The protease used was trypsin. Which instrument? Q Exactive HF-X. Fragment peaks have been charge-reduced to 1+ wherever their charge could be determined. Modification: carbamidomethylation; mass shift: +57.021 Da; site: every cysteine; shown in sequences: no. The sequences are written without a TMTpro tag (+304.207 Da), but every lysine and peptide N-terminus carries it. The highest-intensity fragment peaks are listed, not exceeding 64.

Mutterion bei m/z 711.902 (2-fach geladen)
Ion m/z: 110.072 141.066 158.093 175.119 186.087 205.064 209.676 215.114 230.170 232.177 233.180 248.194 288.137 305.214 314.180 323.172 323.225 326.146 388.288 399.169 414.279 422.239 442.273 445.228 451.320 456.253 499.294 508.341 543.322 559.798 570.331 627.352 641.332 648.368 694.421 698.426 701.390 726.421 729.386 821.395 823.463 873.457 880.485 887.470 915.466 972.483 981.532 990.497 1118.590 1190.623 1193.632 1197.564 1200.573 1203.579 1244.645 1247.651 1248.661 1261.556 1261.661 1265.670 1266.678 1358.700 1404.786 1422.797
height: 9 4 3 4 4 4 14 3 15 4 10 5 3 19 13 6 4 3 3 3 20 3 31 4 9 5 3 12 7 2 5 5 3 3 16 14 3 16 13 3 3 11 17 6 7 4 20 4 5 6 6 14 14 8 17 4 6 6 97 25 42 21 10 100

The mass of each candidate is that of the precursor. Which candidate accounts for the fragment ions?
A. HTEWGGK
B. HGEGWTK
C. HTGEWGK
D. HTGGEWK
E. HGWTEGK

Choice C (HTGEWGK).

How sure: very high, 99%
Fragment annotation: Imm-H = 110.07; cleaved tag = 305.21; a1 = 414.28; b1 = 442.27; y1 = 451.32; y2 = 508.34; b2 = 543.32; y3 = 694.42; a4 = 701.39; b4 = 729.39; y4 = 823.46; y5 = 880.49; a5 = 887.47; b5 = 915.47; b6 = 972.48; y6 = 981.53; p = 1422.80